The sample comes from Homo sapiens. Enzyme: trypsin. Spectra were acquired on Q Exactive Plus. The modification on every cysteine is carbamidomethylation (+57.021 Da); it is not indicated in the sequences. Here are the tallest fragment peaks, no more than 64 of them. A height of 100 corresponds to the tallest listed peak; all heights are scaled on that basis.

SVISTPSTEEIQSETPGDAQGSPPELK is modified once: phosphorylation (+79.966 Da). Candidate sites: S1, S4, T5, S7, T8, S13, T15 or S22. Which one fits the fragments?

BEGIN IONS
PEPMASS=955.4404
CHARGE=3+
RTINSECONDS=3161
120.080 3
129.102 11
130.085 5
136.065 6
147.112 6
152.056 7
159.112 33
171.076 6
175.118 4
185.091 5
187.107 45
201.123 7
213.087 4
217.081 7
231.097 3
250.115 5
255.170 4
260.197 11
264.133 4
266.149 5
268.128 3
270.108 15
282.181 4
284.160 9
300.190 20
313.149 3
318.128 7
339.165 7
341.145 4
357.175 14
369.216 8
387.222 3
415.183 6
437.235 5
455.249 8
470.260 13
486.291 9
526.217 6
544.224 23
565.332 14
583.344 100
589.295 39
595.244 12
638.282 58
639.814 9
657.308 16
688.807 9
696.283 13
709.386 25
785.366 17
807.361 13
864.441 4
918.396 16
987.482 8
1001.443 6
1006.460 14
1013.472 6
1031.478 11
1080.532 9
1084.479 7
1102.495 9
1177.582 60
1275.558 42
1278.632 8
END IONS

The residue carrying it is S22: SVISTPSTEEIQSETPGDAQGS[Phospho]PPELK. S22, not T15, is consistent with y12²⁺ at 638.282, y9 at 1006.460 and y12 at 1275.558. On the basis of y12²⁺ at 638.282, y9 at 1006.460 and y12 at 1275.558, the site that fits is S22, not S13. A fit to y12²⁺ at 638.282, y7 at 807.361 and y12 at 1275.558 is obtained with S22 and not with T8.

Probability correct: 0.99
Ion assignments: y1-H2O at 129.102; y1-NH3 at 130.085; y1 at 147.112; a2 at 159.112; int(PS) at 185.091; b2 at 187.107; int(IS) at 201.123; int(TE-H2O) at 213.087; int(SE) at 217.081; int(TE) at 231.097; y2 at 260.197; int(PGD) at 270.108; b3-H2O at 282.181; b3 at 300.190; int(STE) at 318.128; int(PGDA) at 341.145; b4-H2O at 369.216; b4 at 387.222; int(PSTE) at 415.183; int(PPEL) at 437.235; b5-H2O at 470.260; y4 at 486.291; int(PSTEE) at 544.224; y5-H2O at 565.332; y5 at 583.344; y12-H3PO4²⁺ at 589.295; y12²⁺ at 638.282; y13-H3PO4²⁺ at 639.814; int(PSTEEI) at 657.308; y13²⁺ at 688.807; y7-H3PO4 at 709.386; y7 at 807.361; y8-NH3 at 918.396; y9 at 1006.460; b10-H2O at 1013.472; b10 at 1031.478; y11-H3PO4 at 1080.532; y12-H3PO4 at 1177.582; y12 at 1275.558; y13-H3PO4 at 1278.632